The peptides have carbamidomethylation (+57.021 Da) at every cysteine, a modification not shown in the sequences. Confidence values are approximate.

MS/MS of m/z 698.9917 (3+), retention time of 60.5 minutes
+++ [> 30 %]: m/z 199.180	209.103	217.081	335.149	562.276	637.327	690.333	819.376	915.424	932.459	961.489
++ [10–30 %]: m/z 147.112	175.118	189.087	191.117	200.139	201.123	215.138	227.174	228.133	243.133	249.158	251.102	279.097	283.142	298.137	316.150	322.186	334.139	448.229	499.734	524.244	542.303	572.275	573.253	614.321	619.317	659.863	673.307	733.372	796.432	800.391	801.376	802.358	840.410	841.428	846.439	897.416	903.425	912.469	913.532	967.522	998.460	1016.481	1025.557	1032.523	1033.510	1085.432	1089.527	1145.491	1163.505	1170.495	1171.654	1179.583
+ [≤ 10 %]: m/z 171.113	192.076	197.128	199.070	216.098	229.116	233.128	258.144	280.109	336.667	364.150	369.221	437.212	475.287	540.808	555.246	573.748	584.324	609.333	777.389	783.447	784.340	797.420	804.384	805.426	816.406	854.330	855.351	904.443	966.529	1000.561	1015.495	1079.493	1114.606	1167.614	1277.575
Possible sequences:
#1 AHLDSLYDTM[+15.9949]LEQNLCR (99%)
Mass error: +1.1 ppm; Matched intensity: 54%; Bond coverage: 15 of 16; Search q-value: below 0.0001; Organism: Nasonia vitripennis; Residues whose order the peaks leave open: A1-H2
Peak annotations: 819.38 (y6) | 690.33 (y5) | 932.46 (y7) | 637.33 (b6) | 209.10 (b2) | 915.42 (b8) | 562.28 (y4) | 217.08 (internal DT) | 335.15 (y2) | 175.12 (y1) | 998.46 (b9-H2O) | 619.32 (b6-H2O) | 800.39 (b7) | 1163.51 (b10) | 201.12 (internal SL) | 673.31 (y5-NH3) | 189.09 (internal DT-CO) | 573.25 (b10-H2O^2) | 448.23 (y3) | 499.73 (b9-H2O^2) | 251.10 (internal YD-CO) | 316.15 (internal LDS) | 298.14 (internal LDS-H2O) | 322.19 (b3) | 802.36 (y6-NH3) | 524.24 (b5) | 215.14 (internal LE-CO) | 279.10 (internal YD) | 897.42 (b8-H2O) | 243.13 (internal LE) | 1145.49 (b10-H2O) | 437.21 (b4) | 199.07 (internal DT-H2O) | 1015.50 (y8-CH4SO) | 1079.49 (y8) | 609.33 (a6) | 229.12 (internal LD)
Likely also present: NLGNSPDIISQIK, charge 2, m/z 699.88; its peaks: 147.11 (y1) | 228.13 (b2) | 475.29 (y4) | 913.53 (y8) | 1000.56 (y9) | 1114.61 (y10)

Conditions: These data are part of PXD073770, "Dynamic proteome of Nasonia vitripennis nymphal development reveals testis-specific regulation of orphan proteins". Species sampled: Nasonia vitripennis. Tissues crushed in liquid nitrogen, lysed in PBS with 0.1% SDS and protease inhibitors; 15 µg short-run SDS-PAGE, single band in-gel reduced, alkylated, trypsin-digested; label-free nanoLC-MS/MS on Q Exactive HF. For digestion, trypsin was used. The mass spectrometer was Q Exactive HF.